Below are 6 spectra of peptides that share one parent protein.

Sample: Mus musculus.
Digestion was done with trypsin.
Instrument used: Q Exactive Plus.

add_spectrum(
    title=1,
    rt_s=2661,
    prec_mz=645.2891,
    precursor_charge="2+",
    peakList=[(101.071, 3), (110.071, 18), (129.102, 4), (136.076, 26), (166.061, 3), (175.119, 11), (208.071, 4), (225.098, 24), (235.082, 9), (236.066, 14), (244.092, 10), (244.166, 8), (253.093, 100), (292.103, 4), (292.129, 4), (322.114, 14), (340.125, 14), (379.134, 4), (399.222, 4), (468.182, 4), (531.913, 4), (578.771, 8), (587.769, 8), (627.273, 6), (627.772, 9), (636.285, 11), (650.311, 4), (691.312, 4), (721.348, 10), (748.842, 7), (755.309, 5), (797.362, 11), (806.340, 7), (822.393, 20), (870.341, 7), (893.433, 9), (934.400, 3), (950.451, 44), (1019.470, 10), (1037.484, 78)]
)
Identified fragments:
175.119  y1
650.311  y5
721.348  y6
822.393  y7
893.433  y8
950.451  y9
1037.484  y10
587.769  y11 2+
253.093  b2
340.125  b3
468.182  b5
1019.470  y10-H2O
578.771  y11-H2O 2+
235.082  b2-H2O
322.114  b3-H2O
379.134  b4-H2O
225.098  a2
636.285  prec-H2O 2+
110.071  H immonium
Potential peptides:
* DHSGATAC(cam)MLAR, probability 99%

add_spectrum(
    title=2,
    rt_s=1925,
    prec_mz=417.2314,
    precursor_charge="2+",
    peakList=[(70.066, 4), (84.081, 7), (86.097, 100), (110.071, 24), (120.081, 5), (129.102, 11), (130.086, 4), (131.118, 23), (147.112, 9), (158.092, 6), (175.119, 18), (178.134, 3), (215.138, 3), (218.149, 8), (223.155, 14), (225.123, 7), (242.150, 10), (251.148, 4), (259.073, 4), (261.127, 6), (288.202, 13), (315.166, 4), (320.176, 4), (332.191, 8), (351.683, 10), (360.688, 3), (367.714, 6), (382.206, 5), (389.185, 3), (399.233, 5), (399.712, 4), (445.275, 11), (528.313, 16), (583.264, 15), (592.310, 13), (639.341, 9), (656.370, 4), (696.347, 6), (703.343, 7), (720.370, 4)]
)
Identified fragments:
147.112  y1
218.149  y2
332.191  y3
445.275  y4
592.310  y5
720.370  y6
360.688  y6 2+
242.150  b2
389.185  b3
129.102  y1-H2O
130.086  y1-NH3
315.166  y3-NH3
528.313  y5-CH4SO
656.370  y6-CH4SO
703.343  y6-NH3
225.123  b2-NH3
261.127  int. M(ox)L
84.081  K-NH3 immonium
86.097  L/I immonium
Potential peptides:
* LQM(ox)LNAK, probability 99%

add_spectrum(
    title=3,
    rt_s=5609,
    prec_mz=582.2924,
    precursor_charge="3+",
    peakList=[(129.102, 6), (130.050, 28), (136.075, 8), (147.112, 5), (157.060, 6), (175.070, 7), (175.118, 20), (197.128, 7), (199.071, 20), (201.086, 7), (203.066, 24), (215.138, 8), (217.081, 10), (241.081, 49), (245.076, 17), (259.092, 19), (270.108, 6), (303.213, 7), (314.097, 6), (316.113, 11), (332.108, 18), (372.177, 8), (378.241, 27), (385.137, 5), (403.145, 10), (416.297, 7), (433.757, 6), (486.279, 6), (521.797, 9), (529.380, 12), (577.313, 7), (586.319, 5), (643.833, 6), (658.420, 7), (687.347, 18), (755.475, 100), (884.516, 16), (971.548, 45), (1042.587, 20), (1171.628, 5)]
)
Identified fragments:
175.118  y1
303.213  y2
416.297  y3
529.380  y4
658.420  y5
755.475  y6
378.241  y6 2+
884.516  y7
971.548  y8
486.279  y8 2+
1042.587  y9
521.797  y9 2+
1171.628  y10
586.319  y10 2+
643.833  y11 2+
687.347  y12 2+
130.050  b1
259.092  b2
372.177  b3
433.757  y7-H2O 2+
577.313  y10-H2O 2+
241.081  b2-H2O
175.070  int. SD-CO
199.071  int. SE-H2O
201.086  int. EA
203.066  int. SD
217.081  int. SE
245.076  int. DE
314.097  int. SDE-H2O
316.113  int. DEA
332.108  int. SDE
403.145  int. SDEA
Potential peptides:
* (ac)-SELSDEASEPELLKR, probability 99%

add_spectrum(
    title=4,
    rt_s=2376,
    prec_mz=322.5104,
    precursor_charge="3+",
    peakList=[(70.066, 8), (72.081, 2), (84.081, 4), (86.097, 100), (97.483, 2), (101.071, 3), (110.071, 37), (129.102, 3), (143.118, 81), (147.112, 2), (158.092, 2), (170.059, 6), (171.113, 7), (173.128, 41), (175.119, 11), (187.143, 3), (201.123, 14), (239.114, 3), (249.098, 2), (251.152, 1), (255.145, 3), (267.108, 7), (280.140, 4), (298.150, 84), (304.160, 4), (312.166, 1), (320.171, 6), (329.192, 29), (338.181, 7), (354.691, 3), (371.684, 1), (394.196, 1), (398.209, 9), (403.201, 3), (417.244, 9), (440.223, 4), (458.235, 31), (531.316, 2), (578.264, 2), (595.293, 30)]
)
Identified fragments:
175.119  y1
329.192  y3
458.235  y4
595.293  y5
298.150  y5 2+
354.691  y6 2+
398.209  y7 2+
171.113  b2
158.092  y1-NH3
255.145  y2-NH3
312.166  y3-NH3
440.223  y4-H2O
578.264  y5-NH3
143.118  a2
173.128  int. LS-CO
201.123  int. LS
239.114  int. HE-CO
249.098  int. HE-H2O
251.152  int. IH
267.108  int. HE
320.171  int. SIH-H2O
338.181  int. SIH
70.066  P immonium
86.097  L/I immonium
110.071  H immonium
Potential peptides:
* GLSIHEGPR, probability 99%

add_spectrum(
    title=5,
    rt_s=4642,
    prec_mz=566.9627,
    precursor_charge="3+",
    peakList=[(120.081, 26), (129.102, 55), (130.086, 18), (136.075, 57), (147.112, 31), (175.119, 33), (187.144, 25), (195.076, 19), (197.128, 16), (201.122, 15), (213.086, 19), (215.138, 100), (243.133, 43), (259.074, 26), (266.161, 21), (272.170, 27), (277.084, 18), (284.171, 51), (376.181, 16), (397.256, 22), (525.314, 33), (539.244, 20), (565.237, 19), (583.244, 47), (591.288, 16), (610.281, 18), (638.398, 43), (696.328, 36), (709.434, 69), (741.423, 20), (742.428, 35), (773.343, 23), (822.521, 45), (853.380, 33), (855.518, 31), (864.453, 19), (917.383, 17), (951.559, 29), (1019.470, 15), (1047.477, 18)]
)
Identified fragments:
147.112  y1
284.171  y2
397.256  y3
525.314  y4
638.398  y5
709.434  y6
822.521  y7
951.559  y8
243.133  b2
129.102  y1-H2O
130.086  y1-NH3
266.161  y2-H2O
215.138  a2
Potential peptides:
* LETEM(ox)QELAIQLHK, probability 99%

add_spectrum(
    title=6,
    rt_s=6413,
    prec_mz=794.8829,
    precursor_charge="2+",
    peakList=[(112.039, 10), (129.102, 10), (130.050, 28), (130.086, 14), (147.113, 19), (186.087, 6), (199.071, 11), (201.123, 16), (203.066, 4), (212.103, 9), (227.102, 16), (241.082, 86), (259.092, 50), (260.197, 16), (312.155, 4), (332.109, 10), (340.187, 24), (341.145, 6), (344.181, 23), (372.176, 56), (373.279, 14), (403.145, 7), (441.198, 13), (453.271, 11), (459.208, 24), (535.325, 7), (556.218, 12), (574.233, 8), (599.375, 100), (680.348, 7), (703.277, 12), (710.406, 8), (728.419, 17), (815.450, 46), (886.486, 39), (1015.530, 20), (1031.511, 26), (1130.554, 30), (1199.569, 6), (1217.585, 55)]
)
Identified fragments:
147.113  y1
260.197  y2
373.279  y3
599.375  y5
728.419  y6
815.450  y7
886.486  y8
1015.530  y9
1130.554  y10
1217.585  y11
130.050  b1
259.092  b2
372.176  b3
459.208  b4
574.233  b5
703.277  b6
129.102  y1-H2O
130.086  y1-NH3
710.406  y6-H2O
1199.569  y11-H2O
241.082  b2-H2O
441.198  b4-H2O
344.181  a3
201.123  int. LS
203.066  int. SD
227.102  int. EP
332.109  int. SDE
340.187  int. PEL
403.145  int. SDEA
453.271  int. PELL
Potential peptides:
* (ac)-SELSDEASEPELLK, probability 99%

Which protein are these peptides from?
Ankyrin repeat and SAM domain-containing protein 3 (Anks3, Q9CZK6).

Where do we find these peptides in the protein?
SELSDEASEPELLK (2-15), SELSDEASEPELLKR (2-16), DHSGATACMLAR (199-210), GLSIHEGPR (262-270), LETEMQELAIQLHK (503-516), LQMLNAK (644-650).

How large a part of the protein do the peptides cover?
57 of 655 residues (9%).